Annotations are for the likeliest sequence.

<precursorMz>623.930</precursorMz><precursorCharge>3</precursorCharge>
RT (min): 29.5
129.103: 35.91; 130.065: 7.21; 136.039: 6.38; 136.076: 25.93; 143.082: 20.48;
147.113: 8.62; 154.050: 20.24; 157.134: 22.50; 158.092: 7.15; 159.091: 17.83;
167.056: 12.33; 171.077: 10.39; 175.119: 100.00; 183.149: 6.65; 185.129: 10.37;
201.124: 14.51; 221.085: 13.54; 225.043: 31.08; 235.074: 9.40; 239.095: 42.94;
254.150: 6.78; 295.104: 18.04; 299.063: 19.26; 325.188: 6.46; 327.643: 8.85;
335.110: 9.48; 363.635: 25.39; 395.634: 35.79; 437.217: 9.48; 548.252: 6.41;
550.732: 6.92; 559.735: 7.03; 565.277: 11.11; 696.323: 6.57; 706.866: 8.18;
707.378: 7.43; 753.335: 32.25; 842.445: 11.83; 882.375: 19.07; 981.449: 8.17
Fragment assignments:
  175.119 y1
  437.217 y3
  565.277 y4
  696.323 y5
  753.335 y6
  882.375 y7
  981.449 y8
  235.074 b2
  158.092 y1-NH3
  548.252 y4-NH3
  171.077 b2-CH4SO
Rank 1: SM(+15.99)TTSLDVVEGMQFDR and a calcium ion in place of two protons (+37.947 Da), position not fixed by the fragments
Estimated confidence: fairly high, 90%
Protein match: Chaperonin GroEL (groEL, A0A0K2G9S5)
Organism: Nitrospira moscoviensis
Neutral mass: 1868.768 Da

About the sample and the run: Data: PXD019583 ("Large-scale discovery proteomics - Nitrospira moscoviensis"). Sample organism: Nitrospira moscoviensis. Sample details: strain: M-1; genome: NZ_CP011801.1; material: cells; medium: NOB mineral salts medium with nitrite; setting: membrane bioreactor, steady state; extract: membrane protein fraction (DDM solubilised). Proteolytic enzyme: trypsin. The instrument in this experiment was Q Exactive.